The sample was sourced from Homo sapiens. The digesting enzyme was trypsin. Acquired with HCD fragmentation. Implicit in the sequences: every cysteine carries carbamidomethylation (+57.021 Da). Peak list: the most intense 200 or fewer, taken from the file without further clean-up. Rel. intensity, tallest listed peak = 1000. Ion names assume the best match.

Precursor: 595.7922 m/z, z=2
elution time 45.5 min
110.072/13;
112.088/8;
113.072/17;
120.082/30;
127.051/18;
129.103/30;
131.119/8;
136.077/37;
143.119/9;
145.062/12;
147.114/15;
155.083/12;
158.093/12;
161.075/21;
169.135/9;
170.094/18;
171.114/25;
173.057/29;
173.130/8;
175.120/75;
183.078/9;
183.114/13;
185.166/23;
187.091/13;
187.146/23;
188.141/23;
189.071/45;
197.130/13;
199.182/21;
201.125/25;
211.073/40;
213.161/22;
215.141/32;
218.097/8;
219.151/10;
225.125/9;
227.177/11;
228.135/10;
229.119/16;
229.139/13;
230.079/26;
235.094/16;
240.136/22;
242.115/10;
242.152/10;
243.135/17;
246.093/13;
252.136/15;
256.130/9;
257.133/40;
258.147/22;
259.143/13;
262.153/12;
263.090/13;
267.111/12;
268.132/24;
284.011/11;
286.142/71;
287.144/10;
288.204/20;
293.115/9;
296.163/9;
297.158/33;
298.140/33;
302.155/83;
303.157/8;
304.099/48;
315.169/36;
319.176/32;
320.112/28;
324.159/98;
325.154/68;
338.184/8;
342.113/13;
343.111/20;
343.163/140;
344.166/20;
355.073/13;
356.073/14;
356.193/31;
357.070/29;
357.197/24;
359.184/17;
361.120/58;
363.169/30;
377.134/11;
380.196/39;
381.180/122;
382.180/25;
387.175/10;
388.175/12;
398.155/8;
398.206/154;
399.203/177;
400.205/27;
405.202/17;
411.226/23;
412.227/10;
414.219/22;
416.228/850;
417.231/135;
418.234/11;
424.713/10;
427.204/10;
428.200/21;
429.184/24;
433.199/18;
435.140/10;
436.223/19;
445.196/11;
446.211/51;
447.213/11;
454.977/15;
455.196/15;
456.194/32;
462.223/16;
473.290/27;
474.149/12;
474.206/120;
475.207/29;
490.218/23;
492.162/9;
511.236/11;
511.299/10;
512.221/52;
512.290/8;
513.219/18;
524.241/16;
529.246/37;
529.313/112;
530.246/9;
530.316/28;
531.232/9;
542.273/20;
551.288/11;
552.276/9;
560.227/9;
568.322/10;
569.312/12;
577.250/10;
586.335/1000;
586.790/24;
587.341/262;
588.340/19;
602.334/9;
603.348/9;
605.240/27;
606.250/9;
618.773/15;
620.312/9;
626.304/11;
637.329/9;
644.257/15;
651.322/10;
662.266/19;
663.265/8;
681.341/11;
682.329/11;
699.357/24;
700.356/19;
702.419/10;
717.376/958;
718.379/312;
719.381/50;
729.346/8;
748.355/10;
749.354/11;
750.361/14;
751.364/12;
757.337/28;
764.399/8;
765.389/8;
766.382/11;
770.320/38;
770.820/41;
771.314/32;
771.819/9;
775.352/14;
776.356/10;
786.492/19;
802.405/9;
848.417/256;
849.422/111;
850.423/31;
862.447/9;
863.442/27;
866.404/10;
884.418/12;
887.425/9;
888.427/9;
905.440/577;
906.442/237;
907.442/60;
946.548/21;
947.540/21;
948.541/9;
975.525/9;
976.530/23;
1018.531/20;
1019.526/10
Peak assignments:
* 112.088 = imm(R-NH3)
* 143.119 = int(LG-CO)
* 145.062 = a2
* 155.083 = int(PG)
* 158.093 = y1-NH3
* 161.075 = int(GM-CO)
* 171.114 = int(LG)
* 173.057 = b2
* 175.120 = y1
* 189.071 = int(GM)
* 201.125 = int(DL-CO)
* 229.119 = int(DL)
* 235.094 = int(MM-CO)
* 242.115 = int(PGS)
* 258.147 = a3
* 262.153 = y2
* 263.090 = int(MM)
* 268.132 = b3-H2O
* 286.142 = b3
* 287.144 = b3 M+1
* 302.155 = int(LGM)
* 303.157 = int(LGM) M+1
* 315.169 = a4
* 319.176 = y3
* 320.112 = int(GMM)
* 325.154 = b4-H2O
* 343.163 = b4
* 344.166 = b4 M+1
* 377.134 = int(GMMG)
* 399.203 = y4-NH3
* 400.205 = y4-NH3 M+1
* 416.228 = y4
* 417.231 = y4 M+1
* 418.234 = y4 M+2
* 424.713 = y8^2+
* 433.199 = int(LGMM)
* 446.211 = a5
* 447.213 = a5 M+1
* 456.194 = b5-H2O
* 474.206 = b5
* 475.207 = b5 M+1
* 511.299 = y5-H2O
* 512.290 = y5-NH3
* 529.313 = y5
* 530.316 = y5 M+1
* 568.322 = y6-H2O
* 569.312 = y6-NH3
* 586.335 = y6
* 586.790 = parent-H2O^2+
* 587.341 = y6 M+1
* 588.340 = y6 M+2
* 644.257 = b7-H2O
* 662.266 = b7
* 663.265 = b7 M+1
* 717.376 = y7
* 718.379 = y7 M+1
* 719.381 = y7 M+2
* 757.337 = b8-H2O
* 775.352 = b8
* 776.356 = b8 M+1
* 848.417 = y8
* 849.422 = y8 M+1
* 850.423 = y8 M+2
* 887.425 = y9-H2O
* 888.427 = y9-H2O M+1
* 905.440 = y9
* 906.442 = y9 M+1
* 907.442 = y9 M+2
* 1018.531 = y10
* 1019.526 = y10 M+1
Interpretation: GDLGMMGLPGSR, 99%
Modifications: none
Molecular formula: C48H83N15O16S2
Precursor mass error: +9.6 ppm
Intensity explained: 72%
Protein's organism: Homo sapiens
Precursor neutral mass: 1189.570 Da